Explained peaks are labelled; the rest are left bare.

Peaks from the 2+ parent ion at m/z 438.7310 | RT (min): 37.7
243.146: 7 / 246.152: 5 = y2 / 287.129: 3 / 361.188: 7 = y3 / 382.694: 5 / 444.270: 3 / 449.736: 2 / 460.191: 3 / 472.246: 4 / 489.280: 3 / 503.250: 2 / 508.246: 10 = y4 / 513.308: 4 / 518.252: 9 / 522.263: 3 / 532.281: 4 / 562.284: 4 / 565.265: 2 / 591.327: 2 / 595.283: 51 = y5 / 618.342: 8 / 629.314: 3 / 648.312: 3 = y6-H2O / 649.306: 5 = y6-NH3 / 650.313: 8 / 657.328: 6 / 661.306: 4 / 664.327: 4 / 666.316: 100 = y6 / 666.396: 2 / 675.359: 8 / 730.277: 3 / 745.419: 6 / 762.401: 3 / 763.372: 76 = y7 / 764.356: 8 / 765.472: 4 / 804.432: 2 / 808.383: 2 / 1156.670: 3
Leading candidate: LPASFDAR (confidence 99%)
Elemental formula: C39H61N11O12 | Calculated monoisotopic mass: 875.4501 Da | Share of listed intensity explained: 66% | Bonds covered: 6 of 7 | Protein match: Cathepsin B (CTSB, P07858) | Position in protein: 80-87 | Neutral mass: 875.447 Da | Stretches of unproven order: A7-R8

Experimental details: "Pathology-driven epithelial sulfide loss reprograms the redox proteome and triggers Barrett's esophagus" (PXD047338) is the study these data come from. Species: Homo sapiens. The proteins were cleaved with trypsin. Recorded on timsTOF Pro 2.